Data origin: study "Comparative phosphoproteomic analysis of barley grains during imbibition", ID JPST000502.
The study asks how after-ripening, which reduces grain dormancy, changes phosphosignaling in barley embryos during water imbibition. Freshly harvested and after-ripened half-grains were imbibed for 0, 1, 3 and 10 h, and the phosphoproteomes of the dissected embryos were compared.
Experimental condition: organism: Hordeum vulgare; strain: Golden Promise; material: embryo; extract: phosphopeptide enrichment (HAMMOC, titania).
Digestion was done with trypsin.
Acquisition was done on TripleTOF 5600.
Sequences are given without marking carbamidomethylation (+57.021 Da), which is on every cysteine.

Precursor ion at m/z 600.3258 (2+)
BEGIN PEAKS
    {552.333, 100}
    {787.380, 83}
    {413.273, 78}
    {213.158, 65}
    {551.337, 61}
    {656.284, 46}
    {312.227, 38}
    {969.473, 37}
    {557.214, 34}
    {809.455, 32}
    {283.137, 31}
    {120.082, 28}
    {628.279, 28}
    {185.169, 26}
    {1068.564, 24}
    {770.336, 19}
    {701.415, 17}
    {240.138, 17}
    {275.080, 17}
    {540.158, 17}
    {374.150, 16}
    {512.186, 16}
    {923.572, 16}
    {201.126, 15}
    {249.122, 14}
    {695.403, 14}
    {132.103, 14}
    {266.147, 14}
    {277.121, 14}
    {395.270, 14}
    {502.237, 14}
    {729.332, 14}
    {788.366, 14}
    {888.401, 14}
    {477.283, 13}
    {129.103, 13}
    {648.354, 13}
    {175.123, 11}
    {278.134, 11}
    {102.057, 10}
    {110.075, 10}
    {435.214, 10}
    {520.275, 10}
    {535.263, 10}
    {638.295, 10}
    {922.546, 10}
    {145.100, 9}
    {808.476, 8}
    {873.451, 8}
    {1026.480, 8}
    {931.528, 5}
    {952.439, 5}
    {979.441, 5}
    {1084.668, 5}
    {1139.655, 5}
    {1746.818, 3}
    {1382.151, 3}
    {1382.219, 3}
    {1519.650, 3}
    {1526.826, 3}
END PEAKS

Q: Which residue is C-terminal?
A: Leucine or isoleucine (L/I)

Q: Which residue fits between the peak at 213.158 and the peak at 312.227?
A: A residue mass of 99.068, that of valine (V), matches the observed gap of 99.069.

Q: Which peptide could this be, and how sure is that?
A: VLVTPGQCNVL (0.99)

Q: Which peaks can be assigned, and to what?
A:
- 132.103: y1+
- 213.158: b2+
- 283.137: int PGQ
- 312.227: b3+
- 374.150: int CNV
- 395.270: b4-H2O+
- 413.273: b4+
- 557.214: int PGQCN
- 656.284: int PGQCNV
- 695.403: b7+
- 770.336: y7-NH3+
- 787.380: y7+
- 952.439: b9-NH3+
- 969.473: b9+
- 1068.564: b10+

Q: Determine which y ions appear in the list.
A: y1 and y7.

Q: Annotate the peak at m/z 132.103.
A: The peak at m/z 132.103 is the ion y1+, which here means the last residue (L), charge 1+.

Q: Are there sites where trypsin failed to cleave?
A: Count: 0.

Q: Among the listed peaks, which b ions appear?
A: b2, b3, b4, b7, b9 and b10.